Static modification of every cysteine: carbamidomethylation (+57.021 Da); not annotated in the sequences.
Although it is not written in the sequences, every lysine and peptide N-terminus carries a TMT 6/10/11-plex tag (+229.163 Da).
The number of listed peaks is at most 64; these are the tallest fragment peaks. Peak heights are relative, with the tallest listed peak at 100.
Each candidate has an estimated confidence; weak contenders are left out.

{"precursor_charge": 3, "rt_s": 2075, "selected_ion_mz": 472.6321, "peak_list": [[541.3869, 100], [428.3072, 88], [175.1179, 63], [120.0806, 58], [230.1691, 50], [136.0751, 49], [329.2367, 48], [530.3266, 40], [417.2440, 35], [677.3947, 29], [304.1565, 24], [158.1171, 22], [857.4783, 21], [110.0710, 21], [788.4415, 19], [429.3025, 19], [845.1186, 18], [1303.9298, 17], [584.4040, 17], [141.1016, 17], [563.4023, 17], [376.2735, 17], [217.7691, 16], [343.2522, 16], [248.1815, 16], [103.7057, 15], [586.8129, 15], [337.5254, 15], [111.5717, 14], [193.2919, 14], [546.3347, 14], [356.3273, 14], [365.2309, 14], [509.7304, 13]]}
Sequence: VVLPTFILER
Chance of being right: 99%
Modifications: only the fixed ones
Molecular formula: C65[13C]4H115N14[15N]O16
Bonds covered: 8 of 9
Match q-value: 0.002
From protein: Oxysterol-binding protein (OSBPL9, A0A8V1AEH2)
Position in protein: 364-373
Neutral mass: 1414.874 Da
Order taken from the database: P4-T5
Fragment assignments: 175.1179 (y1); 304.1565 (y2); 417.2440 (y3); 530.3266 (y4); 677.3947 (y5); 329.2367 (b1); 428.3072 (b2); 541.3869 (b3); 857.4783 (y7-H2O); 120.0806 (Imm-F); 230.1691 (cleaved tag)

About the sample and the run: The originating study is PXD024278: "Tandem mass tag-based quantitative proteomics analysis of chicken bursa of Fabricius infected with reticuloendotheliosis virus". Source organism: Gallus gallus. Conditions of this sample: strain: specific-pathogen-free chicken; material: bursa of Fabricius; fraction: 5. The sample was digested using trypsin. Measured on Q Exactive Plus (HCD).